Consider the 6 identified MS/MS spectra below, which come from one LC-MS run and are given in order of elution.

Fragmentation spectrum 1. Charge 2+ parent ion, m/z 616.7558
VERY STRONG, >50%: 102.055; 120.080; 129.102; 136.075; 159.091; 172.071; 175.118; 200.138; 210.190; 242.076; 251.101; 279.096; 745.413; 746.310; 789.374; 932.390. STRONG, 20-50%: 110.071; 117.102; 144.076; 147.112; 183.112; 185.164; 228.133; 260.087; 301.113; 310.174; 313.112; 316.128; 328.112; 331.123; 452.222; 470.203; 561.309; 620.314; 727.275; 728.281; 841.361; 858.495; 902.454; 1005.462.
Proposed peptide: NGEWEFC[+57.0215]YK 99%
Matched intensity: 39%; Backbone bonds with an ion: 6 of 8
Peak assignments: [(102.06, "imm. E"), (120.08, "imm. F"), (129.10, "y1-H2O"), (136.08, "imm. Y"), (144.08, "a2"), (147.11, "y1"), (159.09, "imm. W"), (172.07, "b2"), (301.11, "b3"), (310.17, "y2"), (470.20, "y3"), (746.31, "y5"), (932.39, "y6")]

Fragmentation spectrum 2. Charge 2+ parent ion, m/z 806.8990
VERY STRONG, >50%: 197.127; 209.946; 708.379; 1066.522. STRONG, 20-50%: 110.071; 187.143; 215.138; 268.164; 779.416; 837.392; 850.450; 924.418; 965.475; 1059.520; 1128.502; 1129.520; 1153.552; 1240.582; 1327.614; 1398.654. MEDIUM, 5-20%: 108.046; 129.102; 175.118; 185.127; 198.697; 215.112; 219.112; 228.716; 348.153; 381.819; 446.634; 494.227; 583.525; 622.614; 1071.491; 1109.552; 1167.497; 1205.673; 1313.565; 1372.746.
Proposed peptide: ITASSSTDAAPAFFAR 99%
Matched intensity: 50%; Backbone bonds with an ion: 10 of 15
Peak assignments: [(175.12, "y1"), (187.14, "a2"), (197.13, "b2-H2O"), (215.14, "b2"), (219.11, "int. AF"), (268.16, "b3-H2O"), (708.38, "y6"), (779.42, "y7"), (850.45, "y8"), (965.48, "y9"), (1066.52, "y10"), (1153.55, "y11"), (1240.58, "y12"), (1327.61, "y13"), (1398.65, "y14")]

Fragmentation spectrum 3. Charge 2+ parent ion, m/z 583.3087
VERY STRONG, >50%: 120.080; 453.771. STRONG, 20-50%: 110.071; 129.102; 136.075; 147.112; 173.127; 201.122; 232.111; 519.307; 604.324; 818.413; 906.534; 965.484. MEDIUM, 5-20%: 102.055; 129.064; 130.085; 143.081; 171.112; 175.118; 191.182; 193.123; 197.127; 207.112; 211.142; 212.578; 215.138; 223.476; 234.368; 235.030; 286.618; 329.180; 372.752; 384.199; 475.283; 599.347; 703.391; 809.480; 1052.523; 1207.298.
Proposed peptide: LSFDVEGSIAK 99%
Matched intensity: 47%; Backbone bonds with an ion: 7 of 10
Peak assignments: [(102.06, "imm. E"), (120.08, "imm. F"), (129.10, "y1-H2O"), (130.09, "y1-NH3"), (147.11, "y1"), (173.13, "a2"), (201.12, "b2"), (329.18, "int. GSIA"), (475.28, "y5"), (604.32, "y6"), (703.39, "y7"), (818.41, "y8"), (965.48, "y9"), (1052.52, "y10")]

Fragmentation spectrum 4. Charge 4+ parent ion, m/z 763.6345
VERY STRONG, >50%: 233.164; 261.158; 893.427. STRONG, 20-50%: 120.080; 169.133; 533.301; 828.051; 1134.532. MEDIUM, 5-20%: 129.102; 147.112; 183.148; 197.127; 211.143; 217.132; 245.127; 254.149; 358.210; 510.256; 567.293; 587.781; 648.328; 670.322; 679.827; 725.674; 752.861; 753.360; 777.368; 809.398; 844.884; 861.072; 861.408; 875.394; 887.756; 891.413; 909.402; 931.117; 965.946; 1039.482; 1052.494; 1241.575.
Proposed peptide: LFIPVGPSHGDQWLEQIDKNEDGSITR 99%
Matched intensity: 78%; Backbone bonds with an ion: 13 of 26
Peak assignments: [(120.08, "imm. F"), (169.13, "int. PV-CO"), (183.15, "int. IP-CO"), (197.13, "int. PV"), (211.14, "int. IP"), (233.16, "a2"), (254.15, "int. PVG"), (261.16, "b2"), (358.21, "int. FIP"), (510.26, "y9²⁺"), (533.30, "y5"), (648.33, "y6"), (670.32, "y24⁴⁺"), (679.83, "y12-NH3²⁺"), (752.86, "y13²⁺"), (753.36, "y13²⁺ 13C"), (777.37, "y7"), (809.40, "y14²⁺"), (828.05, "y22³⁺"), (861.07, "y23³⁺"), (861.41, "y23³⁺ 13C"), (891.41, "y8"), (893.43, "y24³⁺"), (931.12, "y25³⁺"), (1052.49, "y18²⁺"), (1134.53, "y10"), (1241.58, "y22²⁺")]

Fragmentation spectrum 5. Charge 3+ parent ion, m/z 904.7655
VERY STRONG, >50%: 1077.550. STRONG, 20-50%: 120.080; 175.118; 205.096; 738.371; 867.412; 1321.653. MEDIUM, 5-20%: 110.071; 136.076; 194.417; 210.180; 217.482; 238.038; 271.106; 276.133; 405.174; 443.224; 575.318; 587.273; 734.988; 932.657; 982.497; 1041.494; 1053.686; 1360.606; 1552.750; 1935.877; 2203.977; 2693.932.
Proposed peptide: FGAENIEVYHAEFQPLEYTVAER 90%
Matched intensity: 63%; Backbone bonds with an ion: 10 of 22
Peak assignments: [(110.07, "imm. H"), (120.08, "imm. F"), (136.08, "imm. Y"), (175.12, "y1"), (205.10, "b2"), (276.13, "b3"), (405.17, "b4"), (575.32, "y5"), (738.37, "y6"), (867.41, "y7"), (1077.55, "y9"), (1360.61, "b12"), (1552.75, "y13")]

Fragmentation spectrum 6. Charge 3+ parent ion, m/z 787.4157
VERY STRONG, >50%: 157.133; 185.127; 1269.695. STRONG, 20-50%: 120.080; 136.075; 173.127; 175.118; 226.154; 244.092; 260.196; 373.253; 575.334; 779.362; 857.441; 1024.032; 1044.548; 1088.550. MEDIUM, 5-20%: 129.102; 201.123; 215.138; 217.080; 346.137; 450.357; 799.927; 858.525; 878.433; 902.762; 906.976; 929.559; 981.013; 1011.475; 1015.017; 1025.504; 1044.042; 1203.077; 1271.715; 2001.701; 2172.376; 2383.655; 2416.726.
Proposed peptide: ALESFVDSELPKPSLGDLSDLK 90%
Matched intensity: 63%; Backbone bonds with an ion: 9 of 21
Peak assignments: [(120.08, "imm. F"), (129.10, "y1-H2O"), (157.13, "a2"), (173.13, "int. SL-CO"), (185.13, "b2"), (201.12, "int. SL"), (217.08, "int. ES"), (226.15, "int. PK"), (260.20, "y2"), (575.33, "y5"), (799.93, "y15²⁺"), (857.44, "y16²⁺"), (906.98, "y17²⁺"), (1015.02, "y19-H2O²⁺"), (1024.03, "y19²⁺"), (1044.55, "y10"), (1088.55, "y20²⁺"), (1269.70, "y12")]

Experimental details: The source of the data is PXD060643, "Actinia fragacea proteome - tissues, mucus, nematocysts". The sample was obtained from Actinia fragacea. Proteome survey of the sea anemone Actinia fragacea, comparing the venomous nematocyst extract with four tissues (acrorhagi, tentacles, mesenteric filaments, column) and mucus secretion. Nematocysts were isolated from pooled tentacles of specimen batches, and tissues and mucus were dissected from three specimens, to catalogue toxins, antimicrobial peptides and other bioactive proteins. Conditions of this sample: extract: SDT buffer protein extract, trypsin digest. Proteolysis was carried out with trypsin. Which instrument? Q Exactive HF.